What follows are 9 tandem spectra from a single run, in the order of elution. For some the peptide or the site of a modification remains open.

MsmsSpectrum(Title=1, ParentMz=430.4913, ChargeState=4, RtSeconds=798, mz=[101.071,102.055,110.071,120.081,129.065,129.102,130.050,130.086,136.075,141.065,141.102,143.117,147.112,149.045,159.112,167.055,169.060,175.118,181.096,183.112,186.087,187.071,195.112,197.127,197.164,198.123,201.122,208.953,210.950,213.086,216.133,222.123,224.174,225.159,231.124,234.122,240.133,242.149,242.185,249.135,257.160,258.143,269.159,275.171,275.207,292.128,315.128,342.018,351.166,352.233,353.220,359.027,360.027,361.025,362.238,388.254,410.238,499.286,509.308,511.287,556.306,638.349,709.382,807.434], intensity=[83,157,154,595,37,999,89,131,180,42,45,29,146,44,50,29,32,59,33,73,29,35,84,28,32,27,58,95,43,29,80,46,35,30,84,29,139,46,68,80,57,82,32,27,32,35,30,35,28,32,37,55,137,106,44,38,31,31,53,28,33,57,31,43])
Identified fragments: 101.071 immonium Q; 102.055 immonium E; 129.102 y1-18; 130.086 y1-17; 136.075 immonium Y; 147.112 y1; 224.174 b2-18; 225.159 b2-17; 242.185 b2; 257.160 y2-18; 258.143 y2-17; 275.171 y2; 352.233 b3-18; 353.220 b3-17; 388.254 y3; 410.238 b4-17; 499.286 y4-17; 556.306 b5; 638.349 b6-17; 807.434 y6
Likeliest peptide: KLQGEVEKYQQLQK [fairly confident]
Elemental formula: C76H127N21O24
Calculated mass: 1717.9363 Da
Precursor error: -0.1 ppm
Matched intensity: 44%

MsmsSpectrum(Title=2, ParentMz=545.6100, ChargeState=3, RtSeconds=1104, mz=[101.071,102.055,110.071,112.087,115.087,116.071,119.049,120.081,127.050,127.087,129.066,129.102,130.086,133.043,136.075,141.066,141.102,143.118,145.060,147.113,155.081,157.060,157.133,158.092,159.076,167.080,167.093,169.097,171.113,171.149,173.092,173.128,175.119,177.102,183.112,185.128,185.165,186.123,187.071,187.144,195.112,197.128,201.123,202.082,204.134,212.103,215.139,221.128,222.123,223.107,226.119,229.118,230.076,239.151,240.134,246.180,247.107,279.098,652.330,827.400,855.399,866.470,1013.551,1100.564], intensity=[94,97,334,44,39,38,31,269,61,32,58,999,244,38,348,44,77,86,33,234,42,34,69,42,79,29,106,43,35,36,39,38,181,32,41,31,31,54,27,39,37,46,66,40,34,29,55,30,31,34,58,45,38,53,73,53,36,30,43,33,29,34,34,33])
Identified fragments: 101.071 immonium Q; 102.055 immonium E; 112.087 immonium R-17; 120.081 b2-18^2+; 129.102 y1-18; 130.086 y1-17; 136.075 immonium Y; 147.113 y1; 239.151 b2-18; 240.134 b2-17; 246.180 y2; 866.470 y7; 1013.551 y8; 1100.564 y9
Likeliest peptide: KQYDSFTYRAEVK [fairly confident]
Elemental formula: C74H111N19O23
Calculated mass: 1633.8100 Da
Precursor error: -1.1 ppm
Matched intensity: 50%

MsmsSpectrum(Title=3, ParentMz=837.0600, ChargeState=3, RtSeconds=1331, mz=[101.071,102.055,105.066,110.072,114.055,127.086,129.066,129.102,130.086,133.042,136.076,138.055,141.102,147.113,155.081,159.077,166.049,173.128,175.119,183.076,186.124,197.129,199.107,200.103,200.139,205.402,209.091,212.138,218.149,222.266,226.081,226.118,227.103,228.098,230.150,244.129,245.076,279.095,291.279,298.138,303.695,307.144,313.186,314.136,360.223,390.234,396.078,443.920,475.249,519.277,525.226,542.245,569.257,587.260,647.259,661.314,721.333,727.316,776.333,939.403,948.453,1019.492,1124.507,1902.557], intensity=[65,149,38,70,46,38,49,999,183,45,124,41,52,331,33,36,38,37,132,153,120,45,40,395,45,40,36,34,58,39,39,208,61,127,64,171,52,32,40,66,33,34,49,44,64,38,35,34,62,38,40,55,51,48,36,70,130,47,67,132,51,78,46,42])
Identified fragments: 101.071 immonium Q; 102.055 immonium E; 129.102 y1-18; 130.086 y1-17; 136.076 immonium Y; 147.113 y1; 226.081 b2-18; 360.223 y3; 475.249 y4; 661.314 y6; 776.333 y7; 939.403 y8; 1124.507 y10
Likeliest peptide: (carb)-AEDKTKPSELDQGKYDADDNVK [fairly confident]
Elemental formula: C104H165N29O43
Calculated mass: 2508.1616 Da
Precursor error: -1.4 ppm
Matched intensity: 41%

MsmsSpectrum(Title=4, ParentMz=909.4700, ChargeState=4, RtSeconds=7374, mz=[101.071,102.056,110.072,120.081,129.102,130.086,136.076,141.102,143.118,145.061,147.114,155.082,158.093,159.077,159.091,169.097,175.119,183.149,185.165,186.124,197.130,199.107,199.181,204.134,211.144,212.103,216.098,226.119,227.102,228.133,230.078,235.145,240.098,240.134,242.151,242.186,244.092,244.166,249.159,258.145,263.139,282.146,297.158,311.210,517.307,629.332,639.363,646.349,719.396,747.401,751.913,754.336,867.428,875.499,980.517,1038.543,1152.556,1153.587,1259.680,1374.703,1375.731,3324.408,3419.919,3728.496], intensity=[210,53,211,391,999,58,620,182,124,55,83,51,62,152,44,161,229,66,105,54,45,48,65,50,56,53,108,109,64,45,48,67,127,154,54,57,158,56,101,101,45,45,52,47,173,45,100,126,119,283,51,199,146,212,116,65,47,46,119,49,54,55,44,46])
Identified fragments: 101.071 immonium Q; 102.056 immonium E; 136.076 immonium Y; 158.093 y1-17; 175.119 y1; 186.124 y3-18^2+; 212.103 b2; 230.078 int(GN(deam)G); 517.307 y5; 629.332 y6-17; 646.349 y6; 747.401 y7; 751.913 y14^2+; 754.336 b6; 867.428 b7; 875.499 y8; 980.517 b8; 1152.556 b10; 1259.680 y12; 1374.703 y13; 1375.731 y25-18^2+
Likeliest peptide: NPQREEIIGN(deam)GEQQYVYLKDGDVIKTEGATLR [tentative] or NPQREEIIGNGEQQYVYLKDGDVIKTEGATLR with an M+1 precursor [tentative]

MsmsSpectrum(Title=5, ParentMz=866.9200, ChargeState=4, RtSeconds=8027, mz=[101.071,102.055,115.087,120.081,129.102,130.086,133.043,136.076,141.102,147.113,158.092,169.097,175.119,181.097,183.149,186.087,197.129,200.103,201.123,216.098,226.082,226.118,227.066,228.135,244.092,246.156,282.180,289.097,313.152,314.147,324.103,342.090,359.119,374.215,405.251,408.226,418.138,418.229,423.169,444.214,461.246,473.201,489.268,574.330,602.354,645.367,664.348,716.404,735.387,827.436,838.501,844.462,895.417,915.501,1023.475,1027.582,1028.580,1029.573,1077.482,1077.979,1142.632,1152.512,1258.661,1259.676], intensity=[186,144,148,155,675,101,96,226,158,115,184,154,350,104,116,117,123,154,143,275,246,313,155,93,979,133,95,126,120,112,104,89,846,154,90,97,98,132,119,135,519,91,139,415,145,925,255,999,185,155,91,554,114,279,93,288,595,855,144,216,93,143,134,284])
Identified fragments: 101.071 immonium Q; 102.055 immonium E; 133.043 immonium C(cam); 136.076 immonium Y; 158.092 y1-17; 175.119 y1; 246.156 y2; 282.180 int(PAL); 314.147 int(NAQ); 374.215 y3; 405.251 b3; 418.138 int(C(cam)QE); 423.169 int(YC(cam)V); 461.246 y4; 473.201 int(DKDN); 574.330 y5; 645.367 y6; 664.348 b5; 716.404 y7; 735.387 b6; 827.436 y8-17; 844.462 y8; 895.417 b7; 915.501 y9; 1023.475 b8; 1077.482 b18^2+; 1077.979 b18^2+ M+1; 1142.632 y11; 1152.512 b9
Likeliest peptide: KIYC(cam)VAC(cam)QELDSDVDKDNPALNAQAALSQAR with an M+1 precursor [fairly confident]
Elemental formula: C144H235N43O52S2
Calculated mass: 3462.6508 Da
Matched intensity: 46%

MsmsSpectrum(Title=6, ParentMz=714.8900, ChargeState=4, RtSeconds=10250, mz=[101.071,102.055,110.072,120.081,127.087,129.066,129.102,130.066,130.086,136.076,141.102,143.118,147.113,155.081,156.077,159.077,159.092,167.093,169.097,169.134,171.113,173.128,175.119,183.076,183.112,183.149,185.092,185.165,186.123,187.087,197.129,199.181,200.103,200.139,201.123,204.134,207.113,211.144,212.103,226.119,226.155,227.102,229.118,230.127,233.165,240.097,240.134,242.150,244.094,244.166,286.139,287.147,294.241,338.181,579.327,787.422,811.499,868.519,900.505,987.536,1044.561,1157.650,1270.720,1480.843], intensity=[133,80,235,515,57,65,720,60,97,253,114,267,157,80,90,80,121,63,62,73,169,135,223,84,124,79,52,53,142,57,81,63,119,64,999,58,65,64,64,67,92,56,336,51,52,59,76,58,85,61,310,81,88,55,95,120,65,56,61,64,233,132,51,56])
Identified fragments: 101.071 immonium Q; 110.072 immonium H; 136.076 immonium Y; 175.119 y1; 201.123 a2; 229.118 b2; 242.150 int(GLA); 286.139 b3; 338.181 y2; 579.327 y4; 787.422 y6; 900.505 y7; 987.536 y8; 1044.561 y9; 1157.650 y10; 1270.720 y11; 1480.843 y13
Likeliest peptide: DLGLAQDSATSTKSPILLGSLAHQIYR with an M+1 precursor [fairly confident]
Elemental formula: C125H207N35O41
Calculated mass: 2854.5189 Da
Matched intensity: 40%

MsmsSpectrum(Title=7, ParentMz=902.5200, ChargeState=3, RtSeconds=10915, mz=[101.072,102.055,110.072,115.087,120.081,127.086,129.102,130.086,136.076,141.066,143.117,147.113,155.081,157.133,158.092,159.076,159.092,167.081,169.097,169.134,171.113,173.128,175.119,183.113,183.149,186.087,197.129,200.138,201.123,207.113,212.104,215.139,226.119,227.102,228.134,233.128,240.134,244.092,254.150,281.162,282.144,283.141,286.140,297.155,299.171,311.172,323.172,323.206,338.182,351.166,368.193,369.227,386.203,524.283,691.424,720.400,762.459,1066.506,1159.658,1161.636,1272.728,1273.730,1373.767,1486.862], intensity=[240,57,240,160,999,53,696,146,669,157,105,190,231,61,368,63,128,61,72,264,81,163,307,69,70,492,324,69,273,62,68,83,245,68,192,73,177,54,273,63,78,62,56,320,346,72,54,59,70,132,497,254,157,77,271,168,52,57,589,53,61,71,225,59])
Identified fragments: 101.072 immonium Q; 158.092 a2; 175.119 y1; 186.087 b2; 212.104 int(GGP); 228.134 int(IGG); 281.162 b3-18; 282.144 b3-17; 283.141 int(GPQ); 297.155 int(PQA); 299.171 b3; 323.206 int(PPK); 368.193 b4-18; 369.227 y3; 386.203 b4; 691.424 y6; 762.459 y7; 1159.658 y11; 1272.728 y12; 1273.730 y12 M+1; 1486.862 y14
Likeliest peptide: NAISLPVIGGPQALTLPTAQAPPKPPR with an M+1 precursor [leaning] or NAISLPVIGGPQ(deam)ALTLPTAQAPPKPPR [doubtful]

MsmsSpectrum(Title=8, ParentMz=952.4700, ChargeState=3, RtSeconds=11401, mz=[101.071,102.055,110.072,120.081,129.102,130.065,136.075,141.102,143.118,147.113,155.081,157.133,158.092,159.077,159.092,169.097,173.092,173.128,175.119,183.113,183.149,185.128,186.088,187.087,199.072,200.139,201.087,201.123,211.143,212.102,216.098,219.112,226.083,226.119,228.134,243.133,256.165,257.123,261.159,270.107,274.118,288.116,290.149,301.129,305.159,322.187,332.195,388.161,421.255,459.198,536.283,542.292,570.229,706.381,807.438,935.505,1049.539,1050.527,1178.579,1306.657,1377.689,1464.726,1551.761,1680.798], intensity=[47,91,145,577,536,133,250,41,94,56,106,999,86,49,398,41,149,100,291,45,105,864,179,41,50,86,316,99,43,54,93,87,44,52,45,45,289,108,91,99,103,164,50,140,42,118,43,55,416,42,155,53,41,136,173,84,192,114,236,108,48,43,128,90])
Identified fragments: 101.071 immonium Q; 102.055 immonium E; 120.081 immonium F; 155.081 int(TA-18); 157.133 a2; 158.092 y1-17; 159.077 int(SA); 159.092 immonium W; 173.092 int(TA); 175.119 y1; 185.128 b2; 186.088 int(NA); 200.139 int(AK); 201.087 int(AE); 219.112 int(AF); 243.133 int(LE); 256.165 b3; 257.123 int(NAA); 261.159 int(FL); 270.107 int(AES-18); 274.118 int(SW); 288.116 int(AES); 290.149 int(AAF); 301.129 int(WN); 305.159 y2-17; 322.187 y2; 332.195 int(AFL); 388.161 int(SWN); 421.255 y3; 459.198 int(SWNA); 536.283 y4; 706.381 y6; 807.438 y7; 935.505 y8; 1049.539 y9; 1178.579 y10; 1306.657 y11; 1377.689 y12; 1464.726 y13; 1551.761 y14; 1680.798 y15
Likeliest peptide: ALAESWNAAFLESSAKENQTAVDVFR with an M+1 precursor [tentative] or ALAESWN(deam)AAFLESSAKENQTAVDVFR [tentative]

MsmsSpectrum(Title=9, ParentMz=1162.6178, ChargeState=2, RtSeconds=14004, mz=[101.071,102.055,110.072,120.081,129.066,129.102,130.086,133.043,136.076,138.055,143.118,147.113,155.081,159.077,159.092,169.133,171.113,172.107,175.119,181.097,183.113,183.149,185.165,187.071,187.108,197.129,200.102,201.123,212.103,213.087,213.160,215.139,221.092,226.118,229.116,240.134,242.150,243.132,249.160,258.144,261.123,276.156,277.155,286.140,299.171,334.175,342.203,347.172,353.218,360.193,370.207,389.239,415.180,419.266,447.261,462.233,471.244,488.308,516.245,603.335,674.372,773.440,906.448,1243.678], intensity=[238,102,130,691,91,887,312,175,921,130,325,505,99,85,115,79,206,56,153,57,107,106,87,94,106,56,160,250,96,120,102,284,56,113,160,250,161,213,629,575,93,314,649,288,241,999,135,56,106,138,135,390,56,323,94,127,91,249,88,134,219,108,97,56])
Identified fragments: 101.071 immonium Q; 102.055 immonium E; 120.081 immonium F; 129.102 y1-18; 130.086 y1-17; 133.043 immonium C(cam); 136.076 immonium Y; 143.118 int(GI-28); 147.113 y1; 159.077 int(AD-28); 171.113 int(GI); 172.107 int(QA-28); 185.165 int(VL-28); 187.071 int(AD); 200.102 int(QA); 201.123 int(DL-28); 213.160 int(VL); 215.139 int(LE-28); 221.092 int(YG); 229.116 int(DL); 242.150 int(IQ); 243.132 int(LE); 249.160 a2; 258.144 y2-18; 276.156 y2; 277.155 b2; 286.140 int(VAD); 299.171 int(GIQ); 334.175 b3; 342.203 int(DLL); 347.172 int(QAF); 370.207 int(GIQA); 389.239 y3; 415.180 int(EVAD); 419.266 a4; 447.261 b4; 462.233 int(YGIQ); 471.244 int(DLLE); 488.308 y4; 603.335 y5; 674.372 y6; 773.440 y7; 1243.678 y11
Likeliest peptide: LYGIQAFC(cam)KDLLEVADVLEK [confident]
Elemental formula: C106H170N24O32S
Calculated mass: 2323.2134 Da
Precursor error: +3.3 ppm
Matched intensity: 84%

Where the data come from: The origin of the sample is Homo sapiens. The sample: strain: HUVEC (primary human umbilical vein endothelial cells); material: endothelial cells; extract: cytoplasmic protein fraction; treatment: untreated control; method: Q Exactive, data-dependent acquisition, label-free. The sample was digested using trypsin. Fragmentation | HCD.